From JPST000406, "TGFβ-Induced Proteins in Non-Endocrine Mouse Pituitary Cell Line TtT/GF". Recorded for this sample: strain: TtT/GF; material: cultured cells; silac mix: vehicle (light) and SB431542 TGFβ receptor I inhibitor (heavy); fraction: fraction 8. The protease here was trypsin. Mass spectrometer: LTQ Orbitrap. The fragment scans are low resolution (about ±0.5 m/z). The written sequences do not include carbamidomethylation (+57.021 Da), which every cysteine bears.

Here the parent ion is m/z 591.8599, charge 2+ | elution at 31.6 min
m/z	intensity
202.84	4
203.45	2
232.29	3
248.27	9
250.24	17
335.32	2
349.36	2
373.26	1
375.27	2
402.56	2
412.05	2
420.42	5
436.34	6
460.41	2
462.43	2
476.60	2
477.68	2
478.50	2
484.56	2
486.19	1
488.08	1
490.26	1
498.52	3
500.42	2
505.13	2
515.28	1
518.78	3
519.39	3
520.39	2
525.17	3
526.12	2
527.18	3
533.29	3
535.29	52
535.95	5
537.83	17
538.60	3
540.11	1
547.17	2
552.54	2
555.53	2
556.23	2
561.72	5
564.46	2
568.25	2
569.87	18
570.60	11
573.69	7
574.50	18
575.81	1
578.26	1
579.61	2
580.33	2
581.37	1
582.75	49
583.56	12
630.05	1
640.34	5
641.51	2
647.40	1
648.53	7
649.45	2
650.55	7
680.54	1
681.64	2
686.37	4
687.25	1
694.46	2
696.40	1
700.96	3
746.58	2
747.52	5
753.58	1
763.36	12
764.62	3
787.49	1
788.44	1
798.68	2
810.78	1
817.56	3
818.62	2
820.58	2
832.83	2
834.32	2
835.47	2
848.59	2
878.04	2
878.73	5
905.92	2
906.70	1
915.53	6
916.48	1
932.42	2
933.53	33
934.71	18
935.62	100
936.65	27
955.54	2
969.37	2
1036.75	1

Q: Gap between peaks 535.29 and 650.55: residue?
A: They sit 115.26 apart, and that matches aspartate (D) (residue mass 115.03).

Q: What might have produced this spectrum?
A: IK(+6)GDIDVSVPK(+6)
Match confidence: secure

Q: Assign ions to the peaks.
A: y2 (250.24), y4 (436.34), y5 (535.29), y6 (650.55), y7 (763.36), y9 (935.62), b2 (248.27), b4 (420.42), b5 (533.29), b6 (648.53), b7 (747.52), b9 (933.53), y2-H2O (232.29), y7-NH3 (746.58), b8-NH3 (817.56), b9-H2O (915.53), p-H2O++ (582.75), b6 isotope (649.45), b9 isotope (934.71), y9 isotope (936.65)

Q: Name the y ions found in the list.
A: y2, y4, y5, y6, y7 and y9.

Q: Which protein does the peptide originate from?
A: AHNAK nucleoprotein (Ahnak, E9Q616), residues 2310 to 2320.